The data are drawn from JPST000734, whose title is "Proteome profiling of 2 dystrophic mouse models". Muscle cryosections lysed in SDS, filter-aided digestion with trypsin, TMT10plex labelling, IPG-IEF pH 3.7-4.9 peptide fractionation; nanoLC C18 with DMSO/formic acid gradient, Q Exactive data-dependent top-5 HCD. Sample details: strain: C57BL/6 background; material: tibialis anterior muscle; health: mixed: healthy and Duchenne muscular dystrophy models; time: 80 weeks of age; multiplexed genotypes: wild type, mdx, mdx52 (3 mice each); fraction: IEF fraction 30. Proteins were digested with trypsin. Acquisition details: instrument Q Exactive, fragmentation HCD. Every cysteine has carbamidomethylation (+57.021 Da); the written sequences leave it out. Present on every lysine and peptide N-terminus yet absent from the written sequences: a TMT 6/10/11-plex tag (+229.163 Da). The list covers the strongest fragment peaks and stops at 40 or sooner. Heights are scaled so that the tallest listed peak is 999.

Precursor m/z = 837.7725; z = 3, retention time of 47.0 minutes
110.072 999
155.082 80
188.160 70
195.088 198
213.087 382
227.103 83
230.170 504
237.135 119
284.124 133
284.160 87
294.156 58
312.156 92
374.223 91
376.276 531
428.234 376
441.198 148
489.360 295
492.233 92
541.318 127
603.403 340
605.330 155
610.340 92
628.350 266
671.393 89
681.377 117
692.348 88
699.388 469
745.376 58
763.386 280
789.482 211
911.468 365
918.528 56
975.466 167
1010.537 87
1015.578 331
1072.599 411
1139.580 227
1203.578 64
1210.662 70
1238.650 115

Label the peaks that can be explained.
imm H (110.072) | y(1) (376.276) | tag ion (230.170) | b(5)-CH4SO (699.388) | y(7) (1072.599) | int. PD (213.087) | b(2)-CH4SO (428.234) | b(7)-CH4SO (911.468) | y(3) (603.403) | y(6) (1015.578) | y(2) (489.360) | b(5) (763.386) | b(4)-CH4SO (628.350) | b(9)-CH4SO (1139.580) | y(4) (789.482) | int. HG (195.088) | b(7) (975.466) | y(8) 2+ (605.330) | int. PDVE (441.198) | int. APD (284.124) | b(3)-CH4SO (541.318) | int. VH (237.135) | b(10)-CH4SO (1238.650) | int. PDV (312.156) | b(2) (492.233) | b(4) (692.348) | y(16) 2+ (1010.537) | int. PE (227.103) | int. GP (155.082) | b(9) (1203.578) | int. VHG (294.156) | b(5)-H2O (745.376) | y(5) (918.528)

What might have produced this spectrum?
#1 M(ox)DISAPDVEVHGPEWNLK 0.99

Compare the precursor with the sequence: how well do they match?
Compared with the calculated m/z (837.7700), the error amounts to +3.0 ppm.

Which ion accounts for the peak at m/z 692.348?
That's b(4) at m/z 692.348, in other words the first 4 residues (MDIS), charge 1+.

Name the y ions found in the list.
y1, y2, y3, y4, y5, y6, y7, y8 and y16.

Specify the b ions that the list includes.
b2, b4, b5, b7 and b9.